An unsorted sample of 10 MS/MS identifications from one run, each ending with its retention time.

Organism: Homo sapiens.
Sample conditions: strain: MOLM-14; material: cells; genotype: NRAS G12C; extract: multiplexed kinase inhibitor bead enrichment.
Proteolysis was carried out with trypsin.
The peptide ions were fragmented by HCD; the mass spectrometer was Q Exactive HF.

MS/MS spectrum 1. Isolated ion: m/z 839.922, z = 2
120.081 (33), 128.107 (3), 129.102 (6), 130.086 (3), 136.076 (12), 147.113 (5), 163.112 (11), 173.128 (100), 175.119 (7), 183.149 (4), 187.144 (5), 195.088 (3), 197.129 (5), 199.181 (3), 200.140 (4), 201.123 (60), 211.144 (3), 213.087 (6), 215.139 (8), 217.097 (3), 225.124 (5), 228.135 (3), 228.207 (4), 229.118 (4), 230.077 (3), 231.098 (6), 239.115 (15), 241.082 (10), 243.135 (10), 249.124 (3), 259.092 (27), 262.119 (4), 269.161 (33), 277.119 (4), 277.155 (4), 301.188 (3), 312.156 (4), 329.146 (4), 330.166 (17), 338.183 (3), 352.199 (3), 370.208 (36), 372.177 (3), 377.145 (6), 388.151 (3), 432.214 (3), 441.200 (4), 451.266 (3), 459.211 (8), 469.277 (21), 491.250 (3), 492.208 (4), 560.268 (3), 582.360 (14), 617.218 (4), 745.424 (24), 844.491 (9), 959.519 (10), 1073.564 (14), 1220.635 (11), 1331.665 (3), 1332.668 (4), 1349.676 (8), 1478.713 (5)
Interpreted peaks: y2 (269.161), y3 (370.208), y4 (469.277), y5 (582.360), y6 (745.424), y7 (844.491), y8 (959.519), y9 (1073.564), y10 (1220.635), y11 (1349.676), y12 (1478.713), b2 (201.123), b3 (330.166), b4 (459.211), y3-H2O (352.199), y4-H2O (451.266), y11-H2O (1331.665), b3-H2O (312.156), b4-H2O (441.200), a2 (173.128), internal LE-CO (215.139), internal LE-H2O (225.124), internal ND (230.077), internal EE-CO (231.098), internal TH (239.115), internal EE-H2O (241.082), internal LE (243.135), internal EF-CO (249.124), internal EE (259.092), internal FN (262.119), internal EF (277.119), internal YL (277.155), internal NDV (329.146), internal VTH (338.183), internal LEE (372.177), internal FND (377.145), internal DVYL (491.250), internal NDVY (492.208), imm. F (120.081), imm. Y (136.076), y11-H2O isotope (1332.668)
Putative peptide: SLEEFNDVYLVTHL, 99%
RT: 124.2 min

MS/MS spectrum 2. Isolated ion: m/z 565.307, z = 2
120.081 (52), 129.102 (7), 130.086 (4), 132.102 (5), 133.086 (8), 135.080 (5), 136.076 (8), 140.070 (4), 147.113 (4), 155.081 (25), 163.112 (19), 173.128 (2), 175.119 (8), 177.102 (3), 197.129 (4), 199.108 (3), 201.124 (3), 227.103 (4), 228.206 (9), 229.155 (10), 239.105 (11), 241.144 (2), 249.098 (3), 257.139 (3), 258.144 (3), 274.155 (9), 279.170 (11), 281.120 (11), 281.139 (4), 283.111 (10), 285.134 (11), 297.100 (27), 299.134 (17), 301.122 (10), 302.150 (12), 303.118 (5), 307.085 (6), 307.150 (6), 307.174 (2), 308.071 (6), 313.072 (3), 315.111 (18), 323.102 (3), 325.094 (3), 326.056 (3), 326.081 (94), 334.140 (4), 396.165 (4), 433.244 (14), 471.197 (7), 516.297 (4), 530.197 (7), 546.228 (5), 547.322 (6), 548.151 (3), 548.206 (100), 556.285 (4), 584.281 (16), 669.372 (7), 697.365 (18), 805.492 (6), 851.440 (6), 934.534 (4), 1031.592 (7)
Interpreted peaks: y1 (132.102), y2 (279.170), y4 (433.244), b2 (285.134), b4 (471.197), b5 (584.281), b6 (697.365), b8 (851.440), a2 (257.139), a5 (556.285), a6 (669.372), internal PGF (302.150), internal FAD (334.140), imm. F (120.081)
Putative peptide: HFADLLPGFL, 99%
RT: 126.3 min

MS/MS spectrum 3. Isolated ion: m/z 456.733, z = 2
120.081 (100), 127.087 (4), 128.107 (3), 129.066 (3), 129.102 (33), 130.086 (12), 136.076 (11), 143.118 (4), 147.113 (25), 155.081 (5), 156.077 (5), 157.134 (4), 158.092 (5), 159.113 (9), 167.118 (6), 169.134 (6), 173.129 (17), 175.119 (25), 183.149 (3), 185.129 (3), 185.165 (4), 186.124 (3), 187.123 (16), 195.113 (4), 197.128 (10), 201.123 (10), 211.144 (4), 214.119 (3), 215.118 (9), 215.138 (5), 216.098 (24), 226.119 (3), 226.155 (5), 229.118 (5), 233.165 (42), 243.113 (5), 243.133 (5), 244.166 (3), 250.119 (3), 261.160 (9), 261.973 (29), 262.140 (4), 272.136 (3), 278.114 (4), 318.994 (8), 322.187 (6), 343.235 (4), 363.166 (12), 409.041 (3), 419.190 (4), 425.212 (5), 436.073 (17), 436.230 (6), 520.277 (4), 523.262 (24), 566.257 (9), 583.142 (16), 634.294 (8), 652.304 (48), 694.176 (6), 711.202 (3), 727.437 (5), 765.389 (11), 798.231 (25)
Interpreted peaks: y1 (175.119), y2 (322.187), y4 (436.230), y5 (523.262), y6 (652.304), y7 (765.389), b2 (261.160), y1-NH3 (158.092), y6-H2O (634.294), a2 (233.165), internal LE-CO (215.138), internal LE (243.133), imm. F (120.081)
Putative peptide: FLESGGFR, 99%
RT: 63.4 min

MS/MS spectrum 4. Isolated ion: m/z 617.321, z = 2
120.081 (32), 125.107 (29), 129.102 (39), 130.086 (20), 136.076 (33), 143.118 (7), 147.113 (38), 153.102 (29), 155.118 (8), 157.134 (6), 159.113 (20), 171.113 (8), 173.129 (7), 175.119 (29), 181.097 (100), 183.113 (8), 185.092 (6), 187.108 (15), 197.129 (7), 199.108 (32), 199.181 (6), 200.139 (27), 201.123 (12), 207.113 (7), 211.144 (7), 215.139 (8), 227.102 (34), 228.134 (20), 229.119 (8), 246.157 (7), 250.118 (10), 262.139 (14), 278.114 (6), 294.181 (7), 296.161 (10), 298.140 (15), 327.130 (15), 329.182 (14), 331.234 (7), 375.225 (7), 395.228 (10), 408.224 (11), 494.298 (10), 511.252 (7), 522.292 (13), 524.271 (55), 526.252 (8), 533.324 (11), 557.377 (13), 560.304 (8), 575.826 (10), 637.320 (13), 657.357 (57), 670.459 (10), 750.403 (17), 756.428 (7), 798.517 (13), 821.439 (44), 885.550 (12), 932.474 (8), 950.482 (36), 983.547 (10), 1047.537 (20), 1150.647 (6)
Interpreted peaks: y1 (147.113), y2 (262.139), y3 (375.225), y4 (522.292), y5 (637.320), y6 (750.403), y7 (821.439), y8 (950.482), y9 (1047.537), y9++ (524.271), b2 (187.108), y1-H2O (129.102), y1-NH3 (130.086), y8-H2O (932.474), a2 (159.113), internal PEA (298.140), internal PEALD (526.252), imm. F (120.081)
Putative peptide: VSPEALDFLDK, 99%
RT: 108.1 min

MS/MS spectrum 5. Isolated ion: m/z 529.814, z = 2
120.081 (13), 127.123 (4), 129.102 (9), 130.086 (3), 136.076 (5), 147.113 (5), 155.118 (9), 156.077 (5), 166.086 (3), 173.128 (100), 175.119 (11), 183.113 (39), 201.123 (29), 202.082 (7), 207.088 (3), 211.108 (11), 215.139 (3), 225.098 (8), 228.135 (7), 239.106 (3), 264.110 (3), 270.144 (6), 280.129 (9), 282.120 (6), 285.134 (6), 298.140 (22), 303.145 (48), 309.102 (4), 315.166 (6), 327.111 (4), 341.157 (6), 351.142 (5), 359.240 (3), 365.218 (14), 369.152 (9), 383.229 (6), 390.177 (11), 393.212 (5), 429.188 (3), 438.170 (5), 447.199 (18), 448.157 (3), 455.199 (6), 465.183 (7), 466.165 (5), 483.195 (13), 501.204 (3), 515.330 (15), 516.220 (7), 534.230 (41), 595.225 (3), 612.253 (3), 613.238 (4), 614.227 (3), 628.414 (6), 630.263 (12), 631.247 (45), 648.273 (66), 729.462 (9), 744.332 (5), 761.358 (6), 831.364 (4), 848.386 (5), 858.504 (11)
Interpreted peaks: y1 (175.119), y3 (359.240), y5 (515.330), y6 (628.414), y7 (729.462), y8 (858.504), b2 (201.123), b2-H2O (183.113), a2 (173.128)
Putative peptide: SLETLGVLAR, 99%
RT: 90.4 min

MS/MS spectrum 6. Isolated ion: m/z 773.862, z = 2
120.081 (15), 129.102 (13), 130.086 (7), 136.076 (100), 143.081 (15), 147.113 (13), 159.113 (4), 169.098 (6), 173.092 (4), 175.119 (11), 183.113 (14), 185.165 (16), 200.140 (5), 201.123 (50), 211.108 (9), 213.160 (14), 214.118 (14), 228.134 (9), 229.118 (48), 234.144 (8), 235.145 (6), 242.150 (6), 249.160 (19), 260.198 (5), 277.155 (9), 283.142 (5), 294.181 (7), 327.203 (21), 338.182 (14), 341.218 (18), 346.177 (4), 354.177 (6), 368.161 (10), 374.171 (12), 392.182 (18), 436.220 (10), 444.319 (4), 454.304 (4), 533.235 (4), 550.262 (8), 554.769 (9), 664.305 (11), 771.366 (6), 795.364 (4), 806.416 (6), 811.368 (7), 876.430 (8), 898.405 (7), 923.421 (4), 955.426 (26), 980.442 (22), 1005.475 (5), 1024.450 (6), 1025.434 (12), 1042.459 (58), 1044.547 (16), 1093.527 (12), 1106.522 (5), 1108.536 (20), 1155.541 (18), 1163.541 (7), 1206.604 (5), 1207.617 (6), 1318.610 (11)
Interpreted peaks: y1 (147.113), y2 (234.144), y3 (436.220), y4 (550.262), y5 (664.305), y6 (811.368), y7 (898.405), y8 (955.426), y9 (1042.459), y10 (1155.541), y11 (1318.610), b2 (229.118), b3 (392.182), y1-H2O (129.102), y1-NH3 (130.086), y4-NH3 (533.235), y9-H2O (1024.450), y9-NH3 (1025.434), b2-H2O (211.108), b3-H2O (374.171), b9-NH3 (980.442), a2 (201.123), internal YL-CO (249.160), internal YL (277.155), imm. F (120.081), imm. Y (136.076)
Putative peptide: EVYLSGSFNNW(ox)SK, 90%
RT: 93.2 min

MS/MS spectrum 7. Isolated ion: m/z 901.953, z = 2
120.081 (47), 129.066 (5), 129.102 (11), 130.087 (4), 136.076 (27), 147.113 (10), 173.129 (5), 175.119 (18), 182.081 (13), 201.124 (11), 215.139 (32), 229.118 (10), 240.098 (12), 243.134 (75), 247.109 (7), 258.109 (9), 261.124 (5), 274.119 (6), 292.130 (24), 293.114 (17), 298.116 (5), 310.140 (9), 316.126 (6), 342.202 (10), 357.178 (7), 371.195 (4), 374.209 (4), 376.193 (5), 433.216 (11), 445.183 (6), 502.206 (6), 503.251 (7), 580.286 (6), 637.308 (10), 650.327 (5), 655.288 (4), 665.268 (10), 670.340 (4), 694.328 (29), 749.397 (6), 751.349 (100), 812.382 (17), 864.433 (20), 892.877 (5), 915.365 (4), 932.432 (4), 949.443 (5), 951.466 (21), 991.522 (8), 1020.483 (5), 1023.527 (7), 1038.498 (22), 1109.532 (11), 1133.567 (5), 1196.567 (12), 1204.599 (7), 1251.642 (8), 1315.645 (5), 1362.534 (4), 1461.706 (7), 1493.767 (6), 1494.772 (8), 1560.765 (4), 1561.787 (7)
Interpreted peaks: y1 (182.081), y2 (310.140), y6 (812.382), y7 (949.443), y8 (1020.483), y9 (1133.567), y10 (1204.599), y12 (1461.706), y13 (1560.765), b2 (243.134), b3 (342.202), b6 (670.340), b9 (991.522), b11 (1251.642), b13 (1493.767), y2-H2O (292.130), y2-NH3 (293.114), y11-NH3 (1315.645), a2 (215.139), internal VEQ (357.178), internal LEQ (371.195), internal PYL (374.209), internal PYLE (503.251), imm. Y (136.076), b13 isotope (1494.772)
Putative peptide: IEVEQALAHPYLEQY, 99%
RT: 113.5 min

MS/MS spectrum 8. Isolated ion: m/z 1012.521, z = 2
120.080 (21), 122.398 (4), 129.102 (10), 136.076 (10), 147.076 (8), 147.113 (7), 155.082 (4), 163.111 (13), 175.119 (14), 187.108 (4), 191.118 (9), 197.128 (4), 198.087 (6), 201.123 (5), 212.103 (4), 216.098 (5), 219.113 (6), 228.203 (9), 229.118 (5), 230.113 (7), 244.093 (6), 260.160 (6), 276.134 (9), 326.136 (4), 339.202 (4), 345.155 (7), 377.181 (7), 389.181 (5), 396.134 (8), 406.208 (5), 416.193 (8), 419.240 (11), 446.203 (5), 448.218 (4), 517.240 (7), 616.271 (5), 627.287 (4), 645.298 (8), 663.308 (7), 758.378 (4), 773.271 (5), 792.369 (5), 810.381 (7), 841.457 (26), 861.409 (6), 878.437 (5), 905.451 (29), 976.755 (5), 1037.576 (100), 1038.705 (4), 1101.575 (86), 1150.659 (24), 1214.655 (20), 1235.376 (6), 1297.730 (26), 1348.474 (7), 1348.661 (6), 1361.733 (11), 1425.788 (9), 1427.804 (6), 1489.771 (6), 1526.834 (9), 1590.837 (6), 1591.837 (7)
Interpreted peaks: y1 (175.119), y3 (419.240), y7 (905.451), y9 (1101.575), y10 (1214.655), y11 (1361.733), y12 (1489.771), y13 (1590.837), b2 (219.113), b3 (276.134), b7 (663.308), b8 (810.381), y7-CH4SO (841.457), y9-CH4SO (1037.576), y10-CH4SO (1150.659), y11-CH4SO (1297.730), y12-CH4SO (1425.788), y13-CH4SO (1526.834), b4-H2O (345.155), b5-H2O (416.193), b6-H2O (517.240), b7-H2O (645.298), b8-H2O (792.369), a2 (191.118), internal GSA-H2O (198.087), internal GSA (216.098), internal TQF (377.181), internal ATQF (448.218), imm. F (120.080), y13 isotope (1591.837)
Putative peptide: AFGSATQFLPVPELM(ox)PFR, 99%
RT: 125.3 min

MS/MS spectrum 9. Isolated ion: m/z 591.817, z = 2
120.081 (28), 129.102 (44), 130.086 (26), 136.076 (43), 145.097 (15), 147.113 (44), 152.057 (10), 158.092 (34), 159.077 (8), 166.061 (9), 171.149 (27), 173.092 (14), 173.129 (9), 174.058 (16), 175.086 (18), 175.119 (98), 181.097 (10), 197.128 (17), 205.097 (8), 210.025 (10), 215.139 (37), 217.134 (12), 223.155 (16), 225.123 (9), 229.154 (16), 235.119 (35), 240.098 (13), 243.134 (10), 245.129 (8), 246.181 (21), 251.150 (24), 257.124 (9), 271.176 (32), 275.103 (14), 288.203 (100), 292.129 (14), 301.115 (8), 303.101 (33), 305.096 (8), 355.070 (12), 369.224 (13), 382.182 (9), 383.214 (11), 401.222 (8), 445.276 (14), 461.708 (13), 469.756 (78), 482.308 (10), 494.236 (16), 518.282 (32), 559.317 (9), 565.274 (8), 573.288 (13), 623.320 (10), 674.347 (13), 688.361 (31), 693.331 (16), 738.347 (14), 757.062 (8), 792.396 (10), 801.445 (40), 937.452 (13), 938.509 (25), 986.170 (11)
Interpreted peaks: y1 (147.113), y2 (246.181), y4 (445.276), y6 (688.361), y7 (801.445), y7++ (401.222), y8 (938.509), y8++ (469.756), y9++ (518.282), b2 (245.129), b3 (382.182), b8 (937.452), y1-H2O (129.102), y1-NH3 (130.086), y2-NH3 (229.154), a2 (217.134), internal HLQD (494.236), imm. F (120.081)
Putative peptide: FPHLQDAQVK, 99%
RT: 61.0 min

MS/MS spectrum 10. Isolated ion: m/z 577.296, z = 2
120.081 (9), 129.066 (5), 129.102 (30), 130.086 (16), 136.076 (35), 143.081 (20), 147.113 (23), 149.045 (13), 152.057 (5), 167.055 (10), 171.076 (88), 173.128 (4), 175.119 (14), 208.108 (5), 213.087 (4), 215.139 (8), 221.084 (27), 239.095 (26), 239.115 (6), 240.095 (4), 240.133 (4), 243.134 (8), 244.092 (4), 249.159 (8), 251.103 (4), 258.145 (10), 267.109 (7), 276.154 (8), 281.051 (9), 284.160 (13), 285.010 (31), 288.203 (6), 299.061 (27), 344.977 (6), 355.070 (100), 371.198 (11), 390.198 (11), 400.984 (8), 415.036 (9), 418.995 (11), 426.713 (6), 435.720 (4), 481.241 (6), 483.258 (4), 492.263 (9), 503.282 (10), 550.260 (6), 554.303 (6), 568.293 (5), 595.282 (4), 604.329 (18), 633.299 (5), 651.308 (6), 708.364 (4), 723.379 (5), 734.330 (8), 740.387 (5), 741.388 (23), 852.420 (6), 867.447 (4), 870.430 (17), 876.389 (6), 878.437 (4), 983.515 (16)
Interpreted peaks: y1 (147.113), y2 (276.154), y3 (390.198), y4 (503.282), y5 (604.329), y6 (741.388), y6++ (371.198), y7 (870.430), y7++ (435.720), y8 (983.515), y8++ (492.263), b1 (171.076), b2 (284.160), b4 (550.260), b5 (651.308), b7 (878.437), y1-H2O (129.102), y1-NH3 (130.086), y2-H2O (258.145), y6-H2O (723.379), y7-H2O (852.420), y7-H2O++ (426.713), y8-H2O++ (483.258), b5-H2O (633.299), a1 (143.081), prec-H2O++ (568.293), internal TL (215.139), internal HT (239.115), internal IE (243.134), internal NE (244.092), internal EH (267.109), internal IEHT (481.241)
Putative peptide: (ac)-QIEHTLNEK, 90%
RT: 48.8 min